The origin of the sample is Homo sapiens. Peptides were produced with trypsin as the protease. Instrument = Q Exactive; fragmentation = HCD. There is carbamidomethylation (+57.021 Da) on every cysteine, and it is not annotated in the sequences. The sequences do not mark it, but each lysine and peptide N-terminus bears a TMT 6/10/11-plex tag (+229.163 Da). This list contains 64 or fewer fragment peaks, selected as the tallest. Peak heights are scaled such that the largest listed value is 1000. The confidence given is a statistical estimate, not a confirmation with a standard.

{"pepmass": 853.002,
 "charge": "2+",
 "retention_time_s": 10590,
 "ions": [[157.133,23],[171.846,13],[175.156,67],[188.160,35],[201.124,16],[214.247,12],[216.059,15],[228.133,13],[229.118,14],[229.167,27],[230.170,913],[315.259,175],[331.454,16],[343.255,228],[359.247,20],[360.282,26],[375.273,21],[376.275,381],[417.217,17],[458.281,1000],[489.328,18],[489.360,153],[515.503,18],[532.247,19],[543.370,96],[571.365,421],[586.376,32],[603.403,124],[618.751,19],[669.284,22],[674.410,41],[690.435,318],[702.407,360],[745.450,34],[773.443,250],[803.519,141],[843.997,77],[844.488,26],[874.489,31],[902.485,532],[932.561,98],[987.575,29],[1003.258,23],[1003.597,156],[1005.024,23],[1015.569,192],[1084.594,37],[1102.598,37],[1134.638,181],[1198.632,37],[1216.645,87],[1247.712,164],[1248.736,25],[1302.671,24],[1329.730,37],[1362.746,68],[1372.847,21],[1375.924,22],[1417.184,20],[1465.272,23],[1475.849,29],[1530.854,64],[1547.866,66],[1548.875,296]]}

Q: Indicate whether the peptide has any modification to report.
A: No, there is none to report.

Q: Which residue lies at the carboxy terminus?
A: Lysine, i.e. K.

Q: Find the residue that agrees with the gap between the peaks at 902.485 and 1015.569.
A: The match is leucine or isoleucine (L/I): gap 113.084, residue mass 113.084.

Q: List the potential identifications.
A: LDLMAEISNLK
Reliability: 0.99

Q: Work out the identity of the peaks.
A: y1 (376.28), y2 (489.36), y3 (603.40), y4 (690.44), y5 (803.52), y6 (932.56), y7 (1003.60), y8 (1134.64), y9 (1247.71), y10 (1362.75), b1 (343.26), b2 (458.28), b3 (571.37), b4 (702.41), b5 (773.44), b6 (902.49), b7 (1015.57), b8 (1102.60), b9 (1216.65), b10 (1329.73), y1-NH3 (359.25), y3-NH3 (586.38), b8-H2O (1084.59), b9-H2O (1198.63), a1 (315.26), a3 (543.37), a4 (674.41), a5 (745.45), a6 (874.49), a7 (987.58), p-H2O^2 (844.00), p-NH3^2 (844.49), IS internal (201.12), NL internal (228.13), DL internal (229.12), cleaved tag (230.17)

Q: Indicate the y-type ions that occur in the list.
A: y1, y2, y3, y4, y5, y6, y7, y8, y9 and y10.

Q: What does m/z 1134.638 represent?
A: Peak at m/z 1134.638, assigned y8: the last 8 residues (MAEISNLK), charge 1+.

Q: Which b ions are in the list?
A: b1, b2, b3, b4, b5, b6, b7, b8, b9 and b10.